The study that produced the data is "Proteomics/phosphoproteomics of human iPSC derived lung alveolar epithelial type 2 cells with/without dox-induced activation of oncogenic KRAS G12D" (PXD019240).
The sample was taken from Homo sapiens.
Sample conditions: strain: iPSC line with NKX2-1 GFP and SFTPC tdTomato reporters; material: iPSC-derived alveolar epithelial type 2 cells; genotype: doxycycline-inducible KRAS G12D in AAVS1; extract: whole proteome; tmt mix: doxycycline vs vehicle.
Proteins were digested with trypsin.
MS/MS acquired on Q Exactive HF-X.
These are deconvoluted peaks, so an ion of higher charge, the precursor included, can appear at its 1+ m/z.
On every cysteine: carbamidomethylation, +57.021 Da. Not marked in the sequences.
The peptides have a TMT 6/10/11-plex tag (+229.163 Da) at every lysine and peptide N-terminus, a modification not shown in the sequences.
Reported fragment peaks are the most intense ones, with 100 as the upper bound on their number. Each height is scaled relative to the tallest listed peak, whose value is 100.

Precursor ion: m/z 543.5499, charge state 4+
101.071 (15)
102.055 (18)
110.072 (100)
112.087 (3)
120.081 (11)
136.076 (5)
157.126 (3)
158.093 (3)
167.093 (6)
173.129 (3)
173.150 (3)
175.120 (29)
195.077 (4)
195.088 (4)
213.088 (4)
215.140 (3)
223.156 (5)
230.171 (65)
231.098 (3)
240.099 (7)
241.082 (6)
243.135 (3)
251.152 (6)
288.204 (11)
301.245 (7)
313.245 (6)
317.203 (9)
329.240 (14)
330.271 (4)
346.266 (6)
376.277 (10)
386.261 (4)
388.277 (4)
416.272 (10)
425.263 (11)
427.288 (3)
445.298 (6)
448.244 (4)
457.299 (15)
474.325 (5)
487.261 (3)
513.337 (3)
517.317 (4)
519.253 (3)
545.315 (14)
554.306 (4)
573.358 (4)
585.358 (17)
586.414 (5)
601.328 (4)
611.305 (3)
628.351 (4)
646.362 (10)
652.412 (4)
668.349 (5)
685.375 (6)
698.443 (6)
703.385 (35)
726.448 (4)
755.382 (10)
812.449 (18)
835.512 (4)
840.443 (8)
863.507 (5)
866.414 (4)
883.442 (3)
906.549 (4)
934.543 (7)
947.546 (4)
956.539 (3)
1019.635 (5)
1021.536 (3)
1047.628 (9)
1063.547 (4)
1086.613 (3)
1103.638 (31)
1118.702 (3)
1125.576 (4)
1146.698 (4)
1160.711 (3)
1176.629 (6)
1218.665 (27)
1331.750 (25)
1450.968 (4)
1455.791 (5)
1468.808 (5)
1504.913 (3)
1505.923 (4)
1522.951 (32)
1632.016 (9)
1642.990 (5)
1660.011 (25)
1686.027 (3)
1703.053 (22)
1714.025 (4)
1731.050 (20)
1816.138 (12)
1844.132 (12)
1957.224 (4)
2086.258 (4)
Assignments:
m/z 175.120: y1 +R
m/z 947.546: y5
m/z 1103.638: y7 +GV
m/z 1218.665: y8 +D
m/z 1331.750: y9 +L
m/z 1468.808: y10 +H
m/z 317.203: b1 +S
m/z 416.272: b2 +V
m/z 545.315: b3 +E
m/z 646.362: b4 +T
m/z 703.385: b5 +G
m/z 840.443: b6 +H
m/z 1125.576: b9 +LDG
m/z 158.093: y1-NH3
m/z 652.412: y3-NH3
m/z 1086.613: y7-NH3
m/z 601.328: y8-NH3++
m/z 628.351: b4-H2O
m/z 685.375: b5-H2O
m/z 388.277: a2
m/z 517.317: a3
m/z 812.449: a6
m/z 102.055: imm(E)
m/z 110.072: imm(H)
m/z 112.087: imm(R-NH3)
m/z 120.081: imm(F)
m/z 230.171: cleaved tag
Proposed sequence: SVETGHLDGVFMHKR (confident)
PTMs: only the fixed ones | Chemical formula: C90[13C]8H157N25[15N]2O26S | Theoretical neutral mass: 2170.1723 Da | Precursor error: -0.8 ppm | Share of listed intensity explained: 48% | Bonds covered: 11 of 14 | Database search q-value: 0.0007 | Stretches of unproven order: F11-K14